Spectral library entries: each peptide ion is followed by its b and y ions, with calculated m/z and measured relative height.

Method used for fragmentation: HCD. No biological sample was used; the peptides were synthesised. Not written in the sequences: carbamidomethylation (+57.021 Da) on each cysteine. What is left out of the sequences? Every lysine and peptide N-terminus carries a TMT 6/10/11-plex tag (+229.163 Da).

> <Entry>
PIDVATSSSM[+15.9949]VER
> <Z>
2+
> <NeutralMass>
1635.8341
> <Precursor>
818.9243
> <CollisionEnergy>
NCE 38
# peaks
175.119,599 <y1>
304.162,60 <y2>
327.223,50 <b1>
403.230,80 <y3>
440.307,220 <b2>
555.334,999 <b3>
654.402,230 <b4>
725.440,210 <b5>
826.487,140 <b6>
913.519,60 <b7>
1000.551,60 <b8>
1082.515,20 <y10>
1087.583,50 <b9>
1234.619,10 <b10>
END

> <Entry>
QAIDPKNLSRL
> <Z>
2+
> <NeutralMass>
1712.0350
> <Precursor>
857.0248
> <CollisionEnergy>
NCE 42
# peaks
288.203,40 <y2>
358.229,420 <b1>
375.235,60 <y3>
429.266,310 <b2>
488.319,30 <y4>
528.840,350 <y7²⁺>
542.350,150 <b3>
556.347,20 <b6²⁺>
613.369,40 <b7²⁺>
657.377,679 <b4>
713.427,20 <b9²⁺>
1056.673,999 <y7>
1171.700,20 <y8>
1284.784,20 <y9>
1355.821,30 <y10>
END

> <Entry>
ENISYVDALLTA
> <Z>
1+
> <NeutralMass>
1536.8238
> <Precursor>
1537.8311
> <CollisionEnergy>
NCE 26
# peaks
359.213,20 <b1>
473.256,30 <b2>
586.340,160 <b3>
673.372,120 <b4>
836.435,240 <b5>
935.504,400 <b6>
1050.531,699 <b7>
1121.568,549 <b8>
1234.652,909 <b9>
1347.736,999 <b10>
1448.783,410 <b11>
END

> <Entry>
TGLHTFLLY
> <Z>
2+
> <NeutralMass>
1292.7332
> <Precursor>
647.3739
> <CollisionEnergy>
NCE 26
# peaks
295.165,30 <y2>
319.695,20 <b4²⁺>
370.219,150 <b5²⁺>
408.249,10 <y3>
443.753,450 <b6²⁺>
500.295,999 <b7²⁺>
501.323,20 <b3>
556.837,360 <b8²⁺>
739.430,40 <b5>
886.498,40 <b6>
999.582,40 <b7>
END

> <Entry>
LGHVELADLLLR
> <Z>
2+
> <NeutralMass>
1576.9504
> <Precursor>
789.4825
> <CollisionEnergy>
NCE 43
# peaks
175.119,529 <y1>
288.203,80 <y2>
343.254,340 <b1>
400.276,300 <b2>
401.287,90 <y3>
439.768,200 <b6²⁺>
514.371,999 <y4>
532.801,549 <b8²⁺>
537.335,440 <b3>
636.403,230 <b4>
765.446,170 <b5>
813.519,170 <y7>
942.562,140 <y8>
1041.630,160 <y9>
1064.594,240 <b8>
1177.678,90 <b9>
1178.689,80 <y10>
1235.711,90 <y11>
END

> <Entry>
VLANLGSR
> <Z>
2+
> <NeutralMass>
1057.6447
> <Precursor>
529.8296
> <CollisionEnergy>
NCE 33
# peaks
175.119,849 <y1>
262.151,40 <y2>
319.172,150 <y3>
329.239,999 <b1>
432.257,220 <y4>
442.323,529 <b2>
513.360,400 <b3>
546.299,140 <y5>
617.337,330 <y6>
627.403,979 <b4>
730.421,849 <y7>
740.487,320 <b5>
797.508,370 <b6>
884.540,300 <b7>
END

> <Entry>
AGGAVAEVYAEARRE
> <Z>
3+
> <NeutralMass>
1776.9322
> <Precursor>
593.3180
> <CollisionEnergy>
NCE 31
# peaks
148.060,80 <y1>
266.154,699 <y4²⁺>
301.207,150 <b1>
304.162,140 <y2>
330.675,40 <y5²⁺>
358.229,30 <b2>
366.193,60 <y6²⁺>
415.250,40 <b3>
447.725,110 <y7²⁺>
486.287,310 <b4>
497.259,999 <y8²⁺>
531.300,70 <y4>
561.781,50 <y9²⁺>
585.356,679 <b5>
597.299,90 <y10²⁺>
656.393,460 <b6>
660.342,50 <y5>
682.352,40 <y12²⁺>
710.863,50 <y13²⁺>
731.379,60 <y6>
737.896,160 <b13²⁺>
739.373,270 <y14²⁺>
785.435,919 <b7>
884.504,280 <b8>
894.443,70 <y7>
1047.567,40 <b9>
1247.647,60 <b11>
END